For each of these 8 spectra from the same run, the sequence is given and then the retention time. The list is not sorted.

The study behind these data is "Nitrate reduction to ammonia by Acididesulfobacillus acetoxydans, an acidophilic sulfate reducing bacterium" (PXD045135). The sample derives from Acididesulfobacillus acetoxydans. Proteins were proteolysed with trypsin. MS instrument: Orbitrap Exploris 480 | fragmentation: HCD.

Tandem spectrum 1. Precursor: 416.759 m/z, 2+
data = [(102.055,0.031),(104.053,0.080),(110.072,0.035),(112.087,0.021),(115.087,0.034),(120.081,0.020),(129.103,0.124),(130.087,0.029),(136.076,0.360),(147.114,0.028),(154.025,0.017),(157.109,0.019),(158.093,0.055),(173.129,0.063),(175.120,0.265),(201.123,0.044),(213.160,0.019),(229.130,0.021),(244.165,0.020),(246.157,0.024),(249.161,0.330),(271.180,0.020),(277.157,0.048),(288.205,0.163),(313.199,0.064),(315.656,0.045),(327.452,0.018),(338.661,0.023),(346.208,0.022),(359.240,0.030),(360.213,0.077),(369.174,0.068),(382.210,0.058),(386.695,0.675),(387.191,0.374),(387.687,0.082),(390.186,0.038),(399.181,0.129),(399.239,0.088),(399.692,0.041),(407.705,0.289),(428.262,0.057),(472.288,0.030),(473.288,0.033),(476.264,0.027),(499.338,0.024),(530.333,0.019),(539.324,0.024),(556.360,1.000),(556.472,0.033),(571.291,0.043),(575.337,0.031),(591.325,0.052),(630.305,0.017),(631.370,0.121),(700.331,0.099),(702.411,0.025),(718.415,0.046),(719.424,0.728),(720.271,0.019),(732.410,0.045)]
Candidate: IYGVRPK, probability 95%
Fragment annotation: y1 at 147.114, y2 at 244.165, y4 at 499.338, y5 at 556.360, y6 at 719.424, y6++ at 360.213, b2 at 277.157, y1-H2O at 129.103, y1-NH3 at 130.087, a2 at 249.161, GVR internal at 313.199, YGVR internal at 476.264, immonium R-NH3 at 112.087, immonium Y at 136.076
RT (min): 7.4

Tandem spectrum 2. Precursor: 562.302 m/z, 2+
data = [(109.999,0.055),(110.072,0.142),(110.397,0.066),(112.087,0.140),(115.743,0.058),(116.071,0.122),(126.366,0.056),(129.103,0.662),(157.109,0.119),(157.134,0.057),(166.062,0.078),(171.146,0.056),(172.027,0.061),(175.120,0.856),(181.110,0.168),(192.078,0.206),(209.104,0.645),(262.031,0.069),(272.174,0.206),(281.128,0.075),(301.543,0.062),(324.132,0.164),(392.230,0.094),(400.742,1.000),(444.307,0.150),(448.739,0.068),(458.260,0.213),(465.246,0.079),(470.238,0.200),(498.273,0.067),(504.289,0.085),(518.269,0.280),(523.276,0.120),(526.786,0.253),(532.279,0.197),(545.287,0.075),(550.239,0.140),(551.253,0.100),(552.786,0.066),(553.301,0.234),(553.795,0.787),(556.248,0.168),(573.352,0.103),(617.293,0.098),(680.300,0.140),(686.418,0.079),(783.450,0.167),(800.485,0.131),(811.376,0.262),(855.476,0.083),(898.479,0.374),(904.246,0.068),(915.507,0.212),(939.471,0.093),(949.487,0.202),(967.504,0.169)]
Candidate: AHDNLELRR, probability 90%
Fragment annotation: y1 at 175.120, y3 at 444.307, y4 at 573.352, y6 at 800.485, y6++ at 400.742, y7 at 915.507, y7++ at 458.260, y8++ at 526.786, b2 at 209.104, b3 at 324.132, b5 at 551.253, b6 at 680.300, b8 at 949.487, y1-H2O at 157.109, y6-NH3 at 783.450, y6-NH3++ at 392.230, y7-NH3 at 898.479, y8-NH3++ at 518.269, a2 at 181.110, precursor-H2O++ at 553.301, precursor-NH3++ at 553.795, immonium H at 110.072, immonium R-NH3 at 112.087
RT (min): 8.1

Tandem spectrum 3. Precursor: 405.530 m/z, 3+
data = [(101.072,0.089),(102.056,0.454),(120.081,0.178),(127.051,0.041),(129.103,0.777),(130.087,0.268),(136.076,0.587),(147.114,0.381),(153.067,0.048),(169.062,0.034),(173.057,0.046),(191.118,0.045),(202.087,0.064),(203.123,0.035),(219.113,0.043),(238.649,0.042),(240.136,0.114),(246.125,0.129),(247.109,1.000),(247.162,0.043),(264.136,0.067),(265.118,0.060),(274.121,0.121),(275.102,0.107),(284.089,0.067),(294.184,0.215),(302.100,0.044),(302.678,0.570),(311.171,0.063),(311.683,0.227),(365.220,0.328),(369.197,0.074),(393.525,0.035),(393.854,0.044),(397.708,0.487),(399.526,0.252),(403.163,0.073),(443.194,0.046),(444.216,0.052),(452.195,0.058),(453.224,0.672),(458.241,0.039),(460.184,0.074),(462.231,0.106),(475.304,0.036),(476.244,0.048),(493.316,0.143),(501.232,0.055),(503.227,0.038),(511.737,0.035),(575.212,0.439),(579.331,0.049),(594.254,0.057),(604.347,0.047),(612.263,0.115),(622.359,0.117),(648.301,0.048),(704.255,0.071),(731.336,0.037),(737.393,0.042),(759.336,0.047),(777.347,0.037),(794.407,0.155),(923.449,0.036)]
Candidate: QYEGDEKAFK, probability 99%
Fragment annotation: y1 at 147.114, y2 at 294.184, y3 at 365.220, y4 at 493.316, y4++ at 247.162, y5 at 622.359, y5++ at 311.683, y6 at 737.393, y6++ at 369.197, y7 at 794.407, y7++ at 397.708, y8 at 923.449, y8++ at 462.231, y1-H2O at 129.103, y1-NH3 at 130.087, y4-H2O at 475.304, y4-NH3++ at 238.649, y5-H2O at 604.347, y5-H2O++ at 302.678, y8-H2O++ at 453.224, b2-H2O at 274.121, b2-NH3 at 275.102, b3-H2O at 403.163, b4-H2O at 460.184, b5-H2O at 575.212, b6-H2O at 704.255, b8-H2O++ at 452.195, a1 at 101.072, a2 at 264.136, precursor-H2O+++ at 399.526, GD internal at 173.057, AF-CO internal at 191.118, AF internal at 219.113, EGD-H2O internal at 284.089, EGD internal at 302.100, immonium E at 102.056, immonium F at 120.081, immonium Y at 136.076
RT (min): 8.5

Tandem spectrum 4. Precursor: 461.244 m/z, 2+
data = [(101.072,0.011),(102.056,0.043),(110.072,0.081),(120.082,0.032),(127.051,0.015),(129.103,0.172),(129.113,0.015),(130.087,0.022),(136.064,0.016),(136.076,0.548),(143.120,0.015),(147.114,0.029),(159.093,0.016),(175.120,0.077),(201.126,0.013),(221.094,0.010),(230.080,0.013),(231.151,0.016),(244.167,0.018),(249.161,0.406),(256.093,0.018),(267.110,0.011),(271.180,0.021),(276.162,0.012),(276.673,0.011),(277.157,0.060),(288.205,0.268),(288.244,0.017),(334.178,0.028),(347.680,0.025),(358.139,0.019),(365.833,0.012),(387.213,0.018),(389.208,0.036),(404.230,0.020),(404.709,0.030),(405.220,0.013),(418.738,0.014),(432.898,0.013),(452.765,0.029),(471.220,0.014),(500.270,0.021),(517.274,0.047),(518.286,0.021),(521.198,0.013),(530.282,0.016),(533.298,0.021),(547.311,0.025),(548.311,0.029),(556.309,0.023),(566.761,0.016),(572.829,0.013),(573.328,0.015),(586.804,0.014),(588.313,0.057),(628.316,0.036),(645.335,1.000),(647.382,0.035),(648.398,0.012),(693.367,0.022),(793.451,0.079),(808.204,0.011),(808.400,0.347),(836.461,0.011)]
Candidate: LYGANDLR, probability 99%
Fragment annotation: y1 at 175.120, y2 at 288.205, y4 at 517.274, y5 at 588.313, y6 at 645.335, y7 at 808.400, b2 at 277.157, b3 at 334.178, y2-NH3 at 271.180, a2 at 249.161, YG internal at 221.094, ND internal at 230.080, GAND internal at 358.139, immonium R at 129.113, immonium Y at 136.076
RT (min): 15.3

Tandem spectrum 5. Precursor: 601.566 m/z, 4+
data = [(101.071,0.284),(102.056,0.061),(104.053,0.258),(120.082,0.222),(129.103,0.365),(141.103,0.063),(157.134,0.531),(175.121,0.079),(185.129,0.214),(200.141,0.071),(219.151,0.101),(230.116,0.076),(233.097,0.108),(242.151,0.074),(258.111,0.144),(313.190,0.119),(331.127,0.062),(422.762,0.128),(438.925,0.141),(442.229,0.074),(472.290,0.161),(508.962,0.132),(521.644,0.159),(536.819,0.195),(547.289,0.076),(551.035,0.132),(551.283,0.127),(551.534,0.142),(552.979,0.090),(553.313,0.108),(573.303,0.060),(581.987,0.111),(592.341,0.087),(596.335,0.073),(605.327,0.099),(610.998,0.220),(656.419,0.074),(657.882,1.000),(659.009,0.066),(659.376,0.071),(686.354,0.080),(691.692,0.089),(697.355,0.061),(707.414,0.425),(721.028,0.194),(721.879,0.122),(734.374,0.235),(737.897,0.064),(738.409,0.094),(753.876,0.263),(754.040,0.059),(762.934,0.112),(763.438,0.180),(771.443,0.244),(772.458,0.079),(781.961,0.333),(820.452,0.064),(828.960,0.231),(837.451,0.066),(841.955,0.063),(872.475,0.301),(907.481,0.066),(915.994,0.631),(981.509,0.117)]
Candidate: ALQEMSSDQVIEEVKASGLRGR, probability 99%
Fragment annotation: y1 at 175.121, y8++ at 422.762, y9++ at 472.290, y10++ at 536.819, y12++ at 657.882, y12+++ at 438.925, y13++ at 707.414, y14++ at 771.443, y15++ at 828.960, y15+++ at 552.979, y16++ at 872.475, y16+++ at 581.987, y17++ at 915.994, y17+++ at 610.998, y18++ at 981.509, b2 at 185.129, b3 at 313.190, b4 at 442.229, y11-H2O++ at 592.341, y14-NH3++ at 762.934, y15-NH3++ at 820.452, y17-NH3++ at 907.481, a2 at 157.134, KA internal at 200.141, QE-CO internal at 230.116, LQ internal at 242.151, QE internal at 258.111, SDQ internal at 331.127, immonium Q at 101.071, immonium E at 102.056, immonium M at 104.053, y15+++ M+1 at 553.313, y14-NH3++ M+1 at 763.438
RT (min): 27.6

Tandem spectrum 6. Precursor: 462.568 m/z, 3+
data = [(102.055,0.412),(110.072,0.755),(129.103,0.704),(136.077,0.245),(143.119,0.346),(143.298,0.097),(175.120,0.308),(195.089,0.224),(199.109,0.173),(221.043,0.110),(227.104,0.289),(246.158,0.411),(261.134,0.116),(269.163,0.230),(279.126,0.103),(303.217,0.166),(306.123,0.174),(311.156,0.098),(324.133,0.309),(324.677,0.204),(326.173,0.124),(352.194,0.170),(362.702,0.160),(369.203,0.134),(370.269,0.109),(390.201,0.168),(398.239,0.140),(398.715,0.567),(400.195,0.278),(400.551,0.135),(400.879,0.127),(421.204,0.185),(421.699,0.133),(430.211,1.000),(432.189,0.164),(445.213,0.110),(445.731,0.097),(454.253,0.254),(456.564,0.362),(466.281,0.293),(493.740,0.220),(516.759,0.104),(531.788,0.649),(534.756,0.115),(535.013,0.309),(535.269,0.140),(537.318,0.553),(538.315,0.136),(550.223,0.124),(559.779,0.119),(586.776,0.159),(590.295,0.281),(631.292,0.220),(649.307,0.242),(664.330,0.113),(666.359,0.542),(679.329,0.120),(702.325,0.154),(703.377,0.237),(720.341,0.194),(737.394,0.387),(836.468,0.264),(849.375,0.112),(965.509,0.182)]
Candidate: EGHPEVAEAYKR, probability 99%
Fragment annotation: y1 at 175.120, y2 at 303.217, y3 at 466.281, y4 at 537.318, y4++ at 269.163, y5 at 666.359, y6 at 737.394, y6++ at 369.203, y7 at 836.468, y8 at 965.509, y9++ at 531.788, b3 at 324.133, b5 at 550.223, b6 at 649.307, b7 at 720.341, b8 at 849.375, y5-H2O++ at 324.677, b3-H2O at 306.123, b6-H2O at 631.292, b7-H2O at 702.325, a1 at 102.055, precursor-H2O+++ at 456.564, GH internal at 195.089, PE-CO internal at 199.109, PE internal at 227.104, PEV internal at 326.173, immonium H at 110.072, immonium Y at 136.077
RT (min): 7.1

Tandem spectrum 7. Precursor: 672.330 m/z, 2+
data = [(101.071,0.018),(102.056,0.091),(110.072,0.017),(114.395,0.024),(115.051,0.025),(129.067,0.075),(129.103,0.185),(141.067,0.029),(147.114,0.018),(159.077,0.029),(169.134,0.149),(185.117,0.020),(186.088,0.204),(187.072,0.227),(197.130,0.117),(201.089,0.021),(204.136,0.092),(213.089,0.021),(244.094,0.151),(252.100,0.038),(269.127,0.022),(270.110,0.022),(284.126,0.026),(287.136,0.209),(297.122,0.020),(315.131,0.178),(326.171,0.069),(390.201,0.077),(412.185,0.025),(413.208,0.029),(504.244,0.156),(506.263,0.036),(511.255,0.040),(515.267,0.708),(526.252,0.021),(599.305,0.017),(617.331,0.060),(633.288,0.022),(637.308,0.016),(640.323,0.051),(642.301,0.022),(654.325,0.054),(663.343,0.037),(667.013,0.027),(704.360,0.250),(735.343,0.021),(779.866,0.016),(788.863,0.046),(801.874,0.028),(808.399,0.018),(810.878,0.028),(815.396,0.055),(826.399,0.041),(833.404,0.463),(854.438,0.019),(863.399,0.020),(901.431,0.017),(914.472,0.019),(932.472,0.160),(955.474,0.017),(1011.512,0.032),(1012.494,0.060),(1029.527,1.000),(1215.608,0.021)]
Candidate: AGGEPVESLNGEGK, probability 99%
Fragment annotation: y1 at 147.114, y2 at 204.136, y4 at 390.201, y5 at 504.244, y6 at 617.331, y7 at 704.360, y8 at 833.404, y9 at 932.472, y10 at 1029.527, y10++ at 515.267, b2 at 129.067, b3 at 186.088, b4 at 315.131, b5 at 412.185, b6 at 511.255, y1-H2O at 129.103, y8-H2O at 815.396, y9-H2O at 914.472, y10-H2O at 1011.512, y10-NH3 at 1012.494, y10-H2O++ at 506.263, b4-H2O at 297.122, a2 at 101.071, a4 at 287.136, GG internal at 115.051, GE-CO internal at 159.077, PV-CO internal at 169.134, GE internal at 187.072, PV internal at 197.130, GGE internal at 244.094, GEP internal at 284.126, EPV internal at 326.171, PVES internal at 413.208, immonium E at 102.056
RT (min): 11.7

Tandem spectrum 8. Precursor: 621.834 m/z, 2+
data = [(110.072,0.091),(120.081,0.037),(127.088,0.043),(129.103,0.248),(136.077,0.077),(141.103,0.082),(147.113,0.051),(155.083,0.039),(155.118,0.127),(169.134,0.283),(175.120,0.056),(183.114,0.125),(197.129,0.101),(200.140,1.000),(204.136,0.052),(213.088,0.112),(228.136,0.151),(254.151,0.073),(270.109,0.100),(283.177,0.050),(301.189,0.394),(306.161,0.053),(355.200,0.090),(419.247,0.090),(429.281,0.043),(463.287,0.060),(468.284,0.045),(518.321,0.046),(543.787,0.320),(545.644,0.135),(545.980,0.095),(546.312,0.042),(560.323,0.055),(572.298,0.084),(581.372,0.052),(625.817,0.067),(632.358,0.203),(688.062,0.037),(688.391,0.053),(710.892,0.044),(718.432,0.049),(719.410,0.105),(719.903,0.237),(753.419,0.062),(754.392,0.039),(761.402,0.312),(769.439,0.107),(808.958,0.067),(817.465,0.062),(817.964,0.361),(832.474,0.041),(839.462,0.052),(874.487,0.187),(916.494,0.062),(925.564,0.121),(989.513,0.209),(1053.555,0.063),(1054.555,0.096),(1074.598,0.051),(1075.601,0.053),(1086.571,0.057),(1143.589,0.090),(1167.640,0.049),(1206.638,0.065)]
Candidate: VGPDLENVIMR, probability 99%
Fragment annotation: y1 at 175.120, y2 at 306.161, y3 at 419.247, y5 at 632.358, y6 at 761.402, y7 at 874.487, y8 at 989.513, y9 at 1086.571, y9++ at 543.787, y10 at 1143.589, y10++ at 572.298, b3 at 254.151, a2 at 129.103, GPD internal at 270.109
Likely co-fragmented peptide: NIPVGTLLHNIEMKPGK (3+, m/z 621.02): y1 at 147.113, y2 at 204.136, b2 at 228.136, y3 at 301.189, y4 at 429.281, y5 at 560.323, y8 at 916.494, y9 at 1053.555
RT (min): 29.2